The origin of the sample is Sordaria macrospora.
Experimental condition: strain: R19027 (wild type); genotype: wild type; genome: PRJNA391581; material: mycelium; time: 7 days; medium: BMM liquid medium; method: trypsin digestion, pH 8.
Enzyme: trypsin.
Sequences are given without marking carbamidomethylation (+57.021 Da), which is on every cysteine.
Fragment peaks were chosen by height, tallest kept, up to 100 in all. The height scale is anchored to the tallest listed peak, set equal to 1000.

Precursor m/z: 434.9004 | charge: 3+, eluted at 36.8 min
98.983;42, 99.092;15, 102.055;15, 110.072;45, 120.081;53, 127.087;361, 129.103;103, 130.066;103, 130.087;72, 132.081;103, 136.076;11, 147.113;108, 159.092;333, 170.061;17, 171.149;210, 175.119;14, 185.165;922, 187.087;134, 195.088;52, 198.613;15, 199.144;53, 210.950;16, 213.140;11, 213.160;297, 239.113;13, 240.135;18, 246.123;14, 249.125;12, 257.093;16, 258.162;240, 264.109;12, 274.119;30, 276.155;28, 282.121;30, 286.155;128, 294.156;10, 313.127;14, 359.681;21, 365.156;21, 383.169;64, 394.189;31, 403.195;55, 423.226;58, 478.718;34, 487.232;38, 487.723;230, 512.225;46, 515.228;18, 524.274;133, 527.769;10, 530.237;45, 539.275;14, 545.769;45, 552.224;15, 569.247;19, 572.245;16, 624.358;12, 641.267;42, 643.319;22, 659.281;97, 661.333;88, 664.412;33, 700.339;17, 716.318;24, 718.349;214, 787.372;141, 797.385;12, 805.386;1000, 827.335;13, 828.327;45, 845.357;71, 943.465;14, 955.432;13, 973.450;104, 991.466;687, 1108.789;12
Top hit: IVVWSGHTFEK 99%
Modifications: none; Mass error: +2.0 ppm; Share of listed intensity explained: 81%; From protein: Protein HIR (SMACR_07126, A0A8S8ZRG7); Residues: 155-165; Species: Sordaria macrospora; Measured neutral mass: 1301.679 Da; Order not fixed by the main ion series: I1-V2
Fragment annotation: 102.06 [immonium E]; 110.07 [immonium H]; 120.08 [immonium F]; 129.10 [y1-H2O]; 130.07 [y2-NH3 2+]; 130.09 [y1-NH3]; 147.11 [y1]; 159.09 [immonium W]; 171.15 [internal VV-CO]; 185.17 [a2]; 195.09 [internal GH]; 199.14 [internal VV]; 213.16 [b2]; 239.11 [internal HT]; 246.12 [internal WS-CO]; 249.13 [internal TF]; 258.16 [internal VW-CO]; 264.11 [internal SGH-H2O]; 274.12 [internal WS]; 276.16 [y2]; 282.12 [internal SGH]; 286.16 [internal VW]; 359.68 [y6 2+]; 383.17 [internal SGHT]; 394.19 [y7-H2O 2+]; 403.20 [y7 2+]; 423.23 [y3]; 487.23 [y8-H2O 2+]; 487.72 [y8-NH3 2+]; 515.23 [internal HTFE]; 524.27 [y4]; 545.77 [y9 2+]; 624.36 [b6-H2O]; 643.32 [y5-H2O]; 661.33 [y5]; 700.34 [y6-H2O]; 718.35 [y6]; 787.37 [y7-H2O]; 805.39 [y7]; 973.45 [y8-H2O]; 991.47 [y8]